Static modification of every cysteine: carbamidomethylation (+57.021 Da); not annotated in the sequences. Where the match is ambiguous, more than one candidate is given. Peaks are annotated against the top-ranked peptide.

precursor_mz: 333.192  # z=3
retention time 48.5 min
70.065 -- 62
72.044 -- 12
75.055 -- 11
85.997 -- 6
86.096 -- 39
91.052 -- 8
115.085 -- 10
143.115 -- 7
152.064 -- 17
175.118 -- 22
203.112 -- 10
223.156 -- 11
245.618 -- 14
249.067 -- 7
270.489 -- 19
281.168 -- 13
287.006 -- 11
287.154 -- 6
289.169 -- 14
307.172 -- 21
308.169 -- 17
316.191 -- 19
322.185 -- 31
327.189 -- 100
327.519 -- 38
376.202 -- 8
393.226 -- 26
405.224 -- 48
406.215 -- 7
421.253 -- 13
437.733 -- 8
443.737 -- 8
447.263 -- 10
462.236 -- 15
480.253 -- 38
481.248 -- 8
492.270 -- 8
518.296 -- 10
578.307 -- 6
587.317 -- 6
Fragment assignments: 175.12 [y(1)], 322.19 [y(2)], 393.23 [y(3)], 480.25 [y(4)], 308.17 [b(3)], 421.25 [b(4)], 405.22 [y(7)-H2O(2+)], 143.12 [a(2)], 70.07 [immonium P], 86.10 [immonium L/I]
Peptide candidates:
1. GIHIPSAFR: 0.99
PTMs: none | Formula: C46H72N14O11 | Explained intensity: 41% | Bond coverage: 6 of 8 | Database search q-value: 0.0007 | Protein match: Peptidase C14 caspase domain-containing protein (L484_019225, W9QR00) | Measured neutral mass: 996.554 Da | Order not fixed by the main ion series: G1-H3

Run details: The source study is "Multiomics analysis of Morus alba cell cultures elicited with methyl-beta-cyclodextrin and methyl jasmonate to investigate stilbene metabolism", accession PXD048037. The analysed material came from Morus alba. Enzyme: trypsin. Instrument and fragmentation method: 6550 iFunnel Q-TOF LC/MS, CID.